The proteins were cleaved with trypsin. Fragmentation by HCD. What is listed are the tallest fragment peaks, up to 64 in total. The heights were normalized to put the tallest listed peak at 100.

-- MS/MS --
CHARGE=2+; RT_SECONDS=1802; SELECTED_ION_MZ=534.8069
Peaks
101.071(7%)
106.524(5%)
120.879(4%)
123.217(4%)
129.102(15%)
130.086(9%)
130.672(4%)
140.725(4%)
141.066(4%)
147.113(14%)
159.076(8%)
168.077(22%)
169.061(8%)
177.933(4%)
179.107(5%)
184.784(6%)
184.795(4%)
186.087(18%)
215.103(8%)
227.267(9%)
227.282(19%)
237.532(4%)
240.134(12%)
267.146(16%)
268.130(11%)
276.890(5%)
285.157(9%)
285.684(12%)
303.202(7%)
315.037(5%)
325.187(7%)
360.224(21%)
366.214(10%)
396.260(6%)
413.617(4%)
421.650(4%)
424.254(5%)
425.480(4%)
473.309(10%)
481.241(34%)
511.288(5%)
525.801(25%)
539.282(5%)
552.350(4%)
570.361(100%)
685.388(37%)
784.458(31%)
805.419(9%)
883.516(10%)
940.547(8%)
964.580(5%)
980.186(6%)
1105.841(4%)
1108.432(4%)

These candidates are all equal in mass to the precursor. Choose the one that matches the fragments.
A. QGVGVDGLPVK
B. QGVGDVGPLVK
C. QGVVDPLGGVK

It is C, QGVVDPLGGVK.

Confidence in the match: near certain
Fragment annotation: {"147.113": "y1", "303.202": "y3", "360.224": "y4", "473.309": "y5", "570.361": "y6", "285.684": "y6^2", "685.388": "y7", "784.458": "y8", "940.547": "y10", "186.087": "b2", "285.157": "b3", "129.102": "y1-H2O", "130.086": "y1-NH3", "168.077": "b2-H2O", "169.061": "b2-NH3", "267.146": "b3-H2O", "268.130": "b3-NH3", "366.214": "b4-H2O", "481.241": "b5-H2O", "805.419": "b9-H2O", "101.071": "a1", "525.801": "p-H2O^2", "215.103": "int. VD", "325.187": "int. PLGG", "424.254": "int. PLGGV"}